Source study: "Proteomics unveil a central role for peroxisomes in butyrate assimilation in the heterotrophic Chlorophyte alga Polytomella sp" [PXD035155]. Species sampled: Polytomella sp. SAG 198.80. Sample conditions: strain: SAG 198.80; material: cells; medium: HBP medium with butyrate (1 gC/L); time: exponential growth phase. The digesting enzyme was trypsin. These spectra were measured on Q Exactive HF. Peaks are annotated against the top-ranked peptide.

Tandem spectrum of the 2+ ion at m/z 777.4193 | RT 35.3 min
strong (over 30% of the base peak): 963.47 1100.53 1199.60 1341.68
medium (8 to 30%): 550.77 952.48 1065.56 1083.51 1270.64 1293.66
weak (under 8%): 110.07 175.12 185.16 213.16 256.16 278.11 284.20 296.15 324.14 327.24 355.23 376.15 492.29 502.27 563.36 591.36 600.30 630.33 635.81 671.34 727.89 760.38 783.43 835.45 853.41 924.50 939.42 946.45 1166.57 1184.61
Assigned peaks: y1 +R = 175.12 | y4 +NNV = 502.27 | y5 +Q = 630.33 | y7 +WF = 963.47 | y8 +H = 1100.53 | y8 2+ = 550.77 | y9 +V = 1199.60 | y9 2+ = 600.30 | y10 +A = 1270.64 | y11 +A = 1341.68 | y11 2+ = 671.34 | y12 2+ +L = 727.89 | b2 +VL = 213.16 | b3 +A = 284.20 | b4 +A = 355.23 | b6 +VH = 591.36 | b8 +WF = 924.50 | y6-NH3 = 760.38 | y7-NH3 = 946.45 | y8-NH3 = 1083.51 | a2 = 185.16 | a4 = 327.24 | a6 = 563.36 | int(LAA) = 256.16 | int(HW-CO) = 296.15 | int(HW) = 324.14 | imm(H) = 110.07
Candidate: VLAAVHWFQNNVR (prob. 0.99)
Precursor error: -1.4 ppm
Explained intensity: 85%
Cleavages seen: 9 of 12
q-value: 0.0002
Measured neutral mass: 1552.824 Da
Residues whose order the peaks leave open: W7-F8, N10-V12